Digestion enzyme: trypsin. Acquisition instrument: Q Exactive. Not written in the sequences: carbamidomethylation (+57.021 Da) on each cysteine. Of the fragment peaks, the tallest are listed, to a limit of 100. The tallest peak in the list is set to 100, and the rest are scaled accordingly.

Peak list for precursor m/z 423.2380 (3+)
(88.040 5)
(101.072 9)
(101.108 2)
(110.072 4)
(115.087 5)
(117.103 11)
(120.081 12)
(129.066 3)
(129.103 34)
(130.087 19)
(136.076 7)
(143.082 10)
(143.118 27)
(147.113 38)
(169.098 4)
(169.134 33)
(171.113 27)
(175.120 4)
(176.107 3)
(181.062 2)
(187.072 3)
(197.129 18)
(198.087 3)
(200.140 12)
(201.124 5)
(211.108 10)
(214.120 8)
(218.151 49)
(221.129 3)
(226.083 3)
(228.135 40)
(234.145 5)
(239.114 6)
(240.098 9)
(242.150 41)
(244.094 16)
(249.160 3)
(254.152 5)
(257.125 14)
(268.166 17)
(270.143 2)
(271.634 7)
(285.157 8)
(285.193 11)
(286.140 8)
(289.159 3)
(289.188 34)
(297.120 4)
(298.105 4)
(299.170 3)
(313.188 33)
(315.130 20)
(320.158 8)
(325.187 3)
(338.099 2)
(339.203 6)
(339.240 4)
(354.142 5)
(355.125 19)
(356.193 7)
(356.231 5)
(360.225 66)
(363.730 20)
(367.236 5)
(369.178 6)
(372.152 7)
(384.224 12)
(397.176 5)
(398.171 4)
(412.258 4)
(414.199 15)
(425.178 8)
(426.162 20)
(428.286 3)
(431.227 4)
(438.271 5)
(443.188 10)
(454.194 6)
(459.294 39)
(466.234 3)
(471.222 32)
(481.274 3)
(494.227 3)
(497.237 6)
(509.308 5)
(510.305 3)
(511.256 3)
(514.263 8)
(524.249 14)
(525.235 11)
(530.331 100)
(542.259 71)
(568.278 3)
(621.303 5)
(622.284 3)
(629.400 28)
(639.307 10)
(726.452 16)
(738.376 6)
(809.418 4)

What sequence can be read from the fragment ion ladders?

The precursor appears at m/z 423.2380 with charge 3+; its neutral mass is 1266.692 Da.

y ladder from the C-terminus, baseline water + proton = 19.018:
y1 147.113: +128.095 = K
y2 218.151: +71.038 = A
y3 289.188: +71.037 = A
y4 360.225: +71.037 = A
y5 459.294: +99.069 = V
y6 530.331: +71.037 = A
y7 629.400: +99.069 = V
y8 726.452: +97.052 = P
From: last y ion; to: whole peptide (MH+); difference: 541.25 = a gap, not read here

Take a proton (1.007) as the start and read the b series from the N-terminus:
b2 228.135: +227.128 = tentatively A + R, or L/I + N, or Q + V, order unknown
b3 356.193: +128.058 = Q
b4 471.222: +115.029 = D
b5 542.259: +71.037 = A
b6 639.307: +97.048 = P
b7 738.376: +99.069 = V
b8 809.418: +71.042 = A

Combined: [227.128]QDAPVAVAAAK. These steps give only the mass of each gap.

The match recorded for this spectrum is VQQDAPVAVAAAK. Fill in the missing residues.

VQ accounts for the 227.128 gap (calc. 227.127).
Total: 1266.693 Da calculated, 1266.692 Da from the precursor.

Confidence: firm, 99%
Assignments: 147.113: y1, 218.151: y2, 289.188: y3, 360.225: y4, 459.294: y5, 530.331: y6, 629.400: y7, 726.452: y8, 363.730: y8 2+, 228.135: b2, 356.193: b3, 471.222: b4, 542.259: b5, 639.307: b6, 738.376: b7, 809.418: b8, 129.103: y1-H2O, 130.087: y1-NH3, 201.124: y2-NH3, 211.108: b2-NH3, 454.194: b4-NH3, 524.249: b5-H2O, 525.235: b5-NH3, 621.303: b6-H2O, 622.284: b6-NH3, 200.140: a2, 514.263: a5, 115.087: internal-AA-CO, 143.082: internal-AA, 143.118: internal-VA-CO, 169.098: internal-AP, 169.134: internal-PV-CO, 171.113: internal-VA, 187.072: internal-DA, 197.129: internal-PV, 214.120: internal-AAA, 242.150: internal-AVA, 244.094: internal-QD, 257.125: internal-QQ, 268.166: internal-APV, 313.188: internal-AVAA, 315.130: internal-QDA, 339.203: internal-APVA, 367.236: internal-PVAV, 372.152: internal-QQD, 438.271: internal-PVAVA, 443.188: internal-QQDA, 509.308: internal-PVAVAA, 88.040: imm D, 101.072: imm Q, 101.108: imm K